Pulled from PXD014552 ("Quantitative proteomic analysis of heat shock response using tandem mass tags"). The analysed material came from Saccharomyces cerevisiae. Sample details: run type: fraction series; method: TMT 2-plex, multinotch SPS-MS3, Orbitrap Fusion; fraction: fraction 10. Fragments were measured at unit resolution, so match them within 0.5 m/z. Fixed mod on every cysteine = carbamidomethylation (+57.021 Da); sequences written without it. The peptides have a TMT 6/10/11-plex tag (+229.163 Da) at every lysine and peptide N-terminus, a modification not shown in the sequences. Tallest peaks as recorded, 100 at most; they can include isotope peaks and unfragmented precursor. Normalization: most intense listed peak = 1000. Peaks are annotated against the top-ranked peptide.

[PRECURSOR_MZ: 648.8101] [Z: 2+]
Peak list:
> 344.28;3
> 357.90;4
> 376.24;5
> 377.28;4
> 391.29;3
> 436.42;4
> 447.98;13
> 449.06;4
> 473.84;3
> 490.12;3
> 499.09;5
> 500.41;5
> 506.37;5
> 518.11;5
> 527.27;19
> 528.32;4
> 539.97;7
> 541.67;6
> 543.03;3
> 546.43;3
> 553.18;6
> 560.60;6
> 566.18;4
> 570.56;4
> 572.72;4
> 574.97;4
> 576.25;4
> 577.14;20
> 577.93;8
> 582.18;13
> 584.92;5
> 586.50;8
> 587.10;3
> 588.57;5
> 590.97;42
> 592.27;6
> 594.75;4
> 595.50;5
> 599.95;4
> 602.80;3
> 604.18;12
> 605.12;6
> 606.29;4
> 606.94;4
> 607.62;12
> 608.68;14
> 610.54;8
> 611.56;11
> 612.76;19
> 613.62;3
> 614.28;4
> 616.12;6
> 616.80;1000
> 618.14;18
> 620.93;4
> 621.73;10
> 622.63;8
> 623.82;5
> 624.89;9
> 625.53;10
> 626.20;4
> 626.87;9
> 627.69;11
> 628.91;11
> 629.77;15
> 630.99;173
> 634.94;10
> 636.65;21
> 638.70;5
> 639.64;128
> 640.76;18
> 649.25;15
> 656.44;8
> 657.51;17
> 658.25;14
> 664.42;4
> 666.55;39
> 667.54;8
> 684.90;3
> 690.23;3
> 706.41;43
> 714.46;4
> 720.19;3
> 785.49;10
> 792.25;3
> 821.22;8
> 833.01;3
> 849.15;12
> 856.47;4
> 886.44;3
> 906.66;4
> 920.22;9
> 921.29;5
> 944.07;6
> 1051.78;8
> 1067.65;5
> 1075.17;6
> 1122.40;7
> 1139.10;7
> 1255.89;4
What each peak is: nothing assigned
Sequences that fit: unknown
Neutral mass: 1295.606 Da